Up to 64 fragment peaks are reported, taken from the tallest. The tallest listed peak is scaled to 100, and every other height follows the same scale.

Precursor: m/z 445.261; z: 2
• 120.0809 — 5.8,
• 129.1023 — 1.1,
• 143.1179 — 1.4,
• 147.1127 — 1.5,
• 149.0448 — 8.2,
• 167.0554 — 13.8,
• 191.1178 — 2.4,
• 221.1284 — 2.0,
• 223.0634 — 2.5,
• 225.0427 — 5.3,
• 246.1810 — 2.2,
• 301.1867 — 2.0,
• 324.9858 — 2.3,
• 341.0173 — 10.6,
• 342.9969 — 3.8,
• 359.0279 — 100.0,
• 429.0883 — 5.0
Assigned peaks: none made
Candidate peptides: not identified
Measured neutral mass: 888.507 Da

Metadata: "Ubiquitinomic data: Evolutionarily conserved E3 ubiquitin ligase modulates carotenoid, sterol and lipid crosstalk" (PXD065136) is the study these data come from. The analysed material came from Phaffia rhodozyma. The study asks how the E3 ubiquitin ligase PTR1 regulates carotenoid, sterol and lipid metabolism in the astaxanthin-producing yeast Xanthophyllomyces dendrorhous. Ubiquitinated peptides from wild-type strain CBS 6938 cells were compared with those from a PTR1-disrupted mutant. Recorded for this sample: strain: CBS 6938; genotype: wild type; material: cells; time: 12 h culture; extract: K-ε-GG ubiquitin remnant peptide enrichment. Protease used: trypsin. Fragment spectra were generated by HCD and measured on Q Exactive HF-X.